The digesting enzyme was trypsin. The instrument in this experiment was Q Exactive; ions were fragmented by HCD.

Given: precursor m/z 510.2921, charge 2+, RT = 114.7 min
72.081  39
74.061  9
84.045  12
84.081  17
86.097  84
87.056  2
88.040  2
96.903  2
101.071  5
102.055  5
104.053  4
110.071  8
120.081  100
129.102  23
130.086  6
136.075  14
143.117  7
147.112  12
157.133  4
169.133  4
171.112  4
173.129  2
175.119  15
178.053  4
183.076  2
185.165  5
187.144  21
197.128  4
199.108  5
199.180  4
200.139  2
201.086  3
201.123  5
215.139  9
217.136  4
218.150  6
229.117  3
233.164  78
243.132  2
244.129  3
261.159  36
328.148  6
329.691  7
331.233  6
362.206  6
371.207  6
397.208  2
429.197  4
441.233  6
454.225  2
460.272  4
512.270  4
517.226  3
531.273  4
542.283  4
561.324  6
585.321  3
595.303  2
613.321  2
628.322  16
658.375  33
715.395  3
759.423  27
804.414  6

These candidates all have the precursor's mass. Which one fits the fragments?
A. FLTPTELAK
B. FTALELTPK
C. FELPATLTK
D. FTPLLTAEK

A

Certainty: 0.99
Labelled peaks: 74.061 -> imm(T) | 84.045 -> imm(E-18) | 84.081 -> imm(K-17) | 86.097 -> imm(L/I) | 102.055 -> imm(E) | 120.081 -> imm(F) | 129.102 -> y1-18 | 130.086 -> y1-17 | 147.112 -> y1 | 171.112 -> internal TP-28 | 187.144 -> internal LT-28 | 197.128 -> internal LT-18 | 199.108 -> internal TP | 200.139 -> y2-18 | 201.123 -> y2-17 | 215.139 -> internal LT | 218.150 -> y2 | 233.164 -> a2 | 243.132 -> internal EL | 261.159 -> b2 | 328.148 -> internal PTE | 329.691 -> y6(2+) | 331.233 -> y3 | 362.206 -> b3 | 371.207 -> y7-18(2+) | 429.197 -> internal TPTE | 441.233 -> internal PTEL | 460.272 -> y4 | 512.270 -> internal PTELA | 561.324 -> y5 | 658.375 -> y6 | 759.423 -> y7